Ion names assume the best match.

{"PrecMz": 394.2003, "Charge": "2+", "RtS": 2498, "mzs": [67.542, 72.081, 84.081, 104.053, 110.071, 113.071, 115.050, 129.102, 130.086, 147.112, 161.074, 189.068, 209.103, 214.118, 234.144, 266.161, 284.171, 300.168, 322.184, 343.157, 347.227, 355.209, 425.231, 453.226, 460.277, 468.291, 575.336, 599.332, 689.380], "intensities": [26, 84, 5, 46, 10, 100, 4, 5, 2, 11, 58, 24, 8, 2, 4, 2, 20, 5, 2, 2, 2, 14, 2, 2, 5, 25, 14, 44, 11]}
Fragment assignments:
mz,ion
147.112,y1+
284.171,y2+
355.209,y3+
468.291,y4+
599.332,y5+
300.168,y5++
189.068,b2+
129.102,y1-H2O+
130.086,y1-NH3+
266.161,y2-H2O+
161.074,a2+
209.103,int AH
322.184,int LAH
453.226,int MLAH
84.081,K-NH3 immonium
104.053,M immonium
110.071,H immonium
Proposed peptide: GMMLAHK
Match probability: 99%
Could also be: none in contention
Calculated mass: 786.3881 Da | Precursor mass error: -2.5 ppm | Bond coverage: 5 of 6 | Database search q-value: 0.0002 | Measured neutral mass: 786.386 Da

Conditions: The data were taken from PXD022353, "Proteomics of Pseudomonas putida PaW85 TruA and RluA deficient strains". Sample source (organism): Pseudomonas putida KT2440. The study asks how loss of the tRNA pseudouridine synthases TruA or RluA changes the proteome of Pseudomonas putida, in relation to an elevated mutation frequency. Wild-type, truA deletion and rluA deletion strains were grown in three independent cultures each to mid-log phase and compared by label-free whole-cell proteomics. Recorded for this sample: strain: PaW85 (KT2440 isogenic); material: whole cells; genotype: truA deletion; medium: M9 glucose + casamino acids; time: mid-log phase. Proteins were subjected to digestion with trypsin. These spectra were measured on LTQ Orbitrap XL.